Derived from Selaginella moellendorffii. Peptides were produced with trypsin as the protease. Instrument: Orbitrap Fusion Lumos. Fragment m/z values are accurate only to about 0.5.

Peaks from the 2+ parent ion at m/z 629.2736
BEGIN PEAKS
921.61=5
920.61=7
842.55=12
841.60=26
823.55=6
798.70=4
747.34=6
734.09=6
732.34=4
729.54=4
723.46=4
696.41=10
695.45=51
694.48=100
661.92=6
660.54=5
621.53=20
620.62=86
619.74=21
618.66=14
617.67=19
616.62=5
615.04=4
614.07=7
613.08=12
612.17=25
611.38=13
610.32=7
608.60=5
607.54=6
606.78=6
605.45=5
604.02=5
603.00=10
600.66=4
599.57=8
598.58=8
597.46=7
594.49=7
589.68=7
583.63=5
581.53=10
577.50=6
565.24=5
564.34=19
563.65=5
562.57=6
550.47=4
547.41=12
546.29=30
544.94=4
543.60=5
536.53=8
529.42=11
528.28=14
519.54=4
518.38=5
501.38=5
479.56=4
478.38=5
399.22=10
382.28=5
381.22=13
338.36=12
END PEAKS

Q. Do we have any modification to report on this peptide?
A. No, none to report.

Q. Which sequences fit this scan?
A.
- EGTEFPGSDYR | 0.99

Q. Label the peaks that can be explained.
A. 338.36: y2 | 399.22: b4-H2O | 536.53: y9²⁺ | 546.29: b5-H2O | 547.41: b5-H2O iso1 | 564.34: b5 | 565.24: b5 iso1 | 597.46: y5 | 620.62: parent-H2O²⁺ | 694.48: y6 | 695.45: y6 iso1 | 823.55: y7-H2O | 841.60: y7 | 842.55: y7 iso1 | 920.61: b9 | 921.61: b9 iso1

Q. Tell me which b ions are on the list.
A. b5 and b9.

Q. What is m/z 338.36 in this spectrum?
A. mz=338.36; ion=y2; description=the last 2 residues (YR), charge 1+

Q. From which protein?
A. Phosphatidylinositol-specific phospholipase C X domain-containing protein (SELMODRAFT_447350, D8SYQ2), residues 25 to 35; the same sequence is also encoded elsewhere (other genes: 1).